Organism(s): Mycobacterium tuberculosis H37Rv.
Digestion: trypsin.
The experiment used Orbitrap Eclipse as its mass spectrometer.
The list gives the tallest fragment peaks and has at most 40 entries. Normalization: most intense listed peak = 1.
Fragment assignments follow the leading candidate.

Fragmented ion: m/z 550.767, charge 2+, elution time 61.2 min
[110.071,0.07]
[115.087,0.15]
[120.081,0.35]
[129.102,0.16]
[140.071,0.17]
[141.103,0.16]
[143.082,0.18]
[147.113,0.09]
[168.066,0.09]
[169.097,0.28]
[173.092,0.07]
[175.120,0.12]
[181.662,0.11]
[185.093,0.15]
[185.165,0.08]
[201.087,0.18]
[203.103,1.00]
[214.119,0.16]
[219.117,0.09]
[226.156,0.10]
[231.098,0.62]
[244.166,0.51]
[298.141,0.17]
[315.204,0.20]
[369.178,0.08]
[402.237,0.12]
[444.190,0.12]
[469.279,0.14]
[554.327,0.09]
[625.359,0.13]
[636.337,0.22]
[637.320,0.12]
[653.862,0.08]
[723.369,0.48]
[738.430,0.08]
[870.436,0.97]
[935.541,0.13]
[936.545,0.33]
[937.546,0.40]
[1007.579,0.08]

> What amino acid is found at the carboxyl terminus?
Lysine (K).

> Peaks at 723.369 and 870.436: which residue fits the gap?
Spacing 147.067 -> phenylalanine (F), residue mass 147.068.

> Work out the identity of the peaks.
120.081: imm. F; 129.102: y1-H2O; 141.103: int(AP-CO); 147.113: y1; 169.097: int(AP); 203.103: a2; 226.156: y2-H2O; 231.098: b2; 244.166: y2; 315.204: y3; 402.237: y4; 636.337: y6; 723.369: y7; 870.436: y8

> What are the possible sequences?
TEFSSFSAPK
Probability correct: 99%

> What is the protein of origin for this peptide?
Histidine--tRNA ligase (hisS, P9WFV5), residues 2 to 11.